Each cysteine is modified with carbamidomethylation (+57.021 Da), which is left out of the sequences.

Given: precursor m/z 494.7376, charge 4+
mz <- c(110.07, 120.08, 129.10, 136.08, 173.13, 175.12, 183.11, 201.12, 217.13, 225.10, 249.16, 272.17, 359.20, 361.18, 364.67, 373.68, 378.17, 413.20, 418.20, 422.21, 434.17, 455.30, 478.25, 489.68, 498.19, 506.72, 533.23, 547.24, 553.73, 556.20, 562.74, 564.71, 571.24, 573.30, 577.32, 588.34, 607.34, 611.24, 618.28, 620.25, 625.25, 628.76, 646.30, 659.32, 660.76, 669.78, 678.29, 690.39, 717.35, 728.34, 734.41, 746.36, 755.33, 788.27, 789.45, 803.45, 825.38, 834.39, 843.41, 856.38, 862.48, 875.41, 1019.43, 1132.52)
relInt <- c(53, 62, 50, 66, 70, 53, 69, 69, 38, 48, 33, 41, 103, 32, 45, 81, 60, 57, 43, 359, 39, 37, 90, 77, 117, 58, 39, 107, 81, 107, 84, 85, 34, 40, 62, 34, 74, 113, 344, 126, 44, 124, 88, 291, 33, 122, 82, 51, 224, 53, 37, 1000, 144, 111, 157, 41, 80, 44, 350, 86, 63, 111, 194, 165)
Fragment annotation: {"H immonium": 110.07, "F immonium": 120.08, "Y immonium": 136.08, "y1": 175.12, "y7++": 378.17, "y4": 418.20, "y5": 547.24, "y6": 618.28, "y7": 755.33, "y8": 856.38, "y9": 1019.43, "y10": 1132.52}
Top candidate: TGGLGFSHSLYTHAEEGGR
ID confidence: probable
Competing matches: none close
Modifications: none | Calculated mass: 1974.9184 Da | Precursor error: +1.5 ppm | Bonds covered: 8 of 18 | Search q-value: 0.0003 | Protein match: Peptidase M16C associated domain-containing protein (PPAR00522_LOCUS9137, A0A7S0UV25) | Location: 116-134 | Residues whose order the peaks leave open: T1-S9, E16-G18

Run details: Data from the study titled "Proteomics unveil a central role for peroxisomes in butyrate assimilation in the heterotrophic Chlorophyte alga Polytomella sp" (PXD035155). The origin of the sample is Polytomella sp. SAG 198.80. Recorded for this sample: strain: SAG 198.80; material: cells; medium: HBP medium with butyrate (1 gC/L); time: exponential growth phase. Digestion of the proteins employed trypsin. Measured on Q Exactive HF.